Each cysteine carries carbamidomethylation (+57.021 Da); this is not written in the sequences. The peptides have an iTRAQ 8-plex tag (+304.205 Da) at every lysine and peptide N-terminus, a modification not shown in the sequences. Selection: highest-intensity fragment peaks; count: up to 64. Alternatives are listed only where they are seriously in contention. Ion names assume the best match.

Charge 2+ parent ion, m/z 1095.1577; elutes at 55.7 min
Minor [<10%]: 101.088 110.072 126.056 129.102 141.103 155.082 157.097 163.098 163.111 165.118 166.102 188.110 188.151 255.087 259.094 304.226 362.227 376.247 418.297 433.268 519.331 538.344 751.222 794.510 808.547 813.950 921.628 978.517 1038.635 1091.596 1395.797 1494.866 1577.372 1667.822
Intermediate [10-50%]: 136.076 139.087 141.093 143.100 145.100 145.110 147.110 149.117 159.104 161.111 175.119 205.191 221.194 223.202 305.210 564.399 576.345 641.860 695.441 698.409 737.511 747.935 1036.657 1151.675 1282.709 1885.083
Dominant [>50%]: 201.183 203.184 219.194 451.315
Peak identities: {"whole tag": 305.210, "y1": 451.315, "y2": 564.399, "b5 2+": 576.345, "b6 2+": 641.860, "y3": 695.441, "b7 2+": 698.409, "b1": 737.511, "b8 2+": 747.935, "y4": 794.510, "b2": 808.547, "b3": 921.628, "b4": 1036.657, "y6": 1038.635, "b5": 1151.675, "b6": 1282.709, "b7": 1395.797, "b8": 1494.866}
Proposed peptide: KAIDDMIVMLK
Posterior probability: 99%
Formula: C77[13C]21H173N22[15N]3O25S2 | Calculated mass: 2188.3091 Da | Error: -3.8 ppm | Measured neutral mass: 2188.301 Da

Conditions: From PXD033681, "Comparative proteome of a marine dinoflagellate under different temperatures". The sample was obtained from Prorocentrum donghaiense. The study asks how temperature changes the proteome of the marine dinoflagellate Prorocentrum donghaiense. Cultures were acclimated semi-continuously at 19, 22, 25 and 28 °C, and two biological replicates per temperature were combined in one iTRAQ 8-plex set that was fractionated before LC-MS/MS. Experimental condition: material: cells; medium: K medium in filtered seawater (30 psu); itraq mix: 19, 22, 25 and 28 °C, two biological replicates each. Cleaved with trypsin. Fragment spectra were generated by HCD and measured on Q Exactive.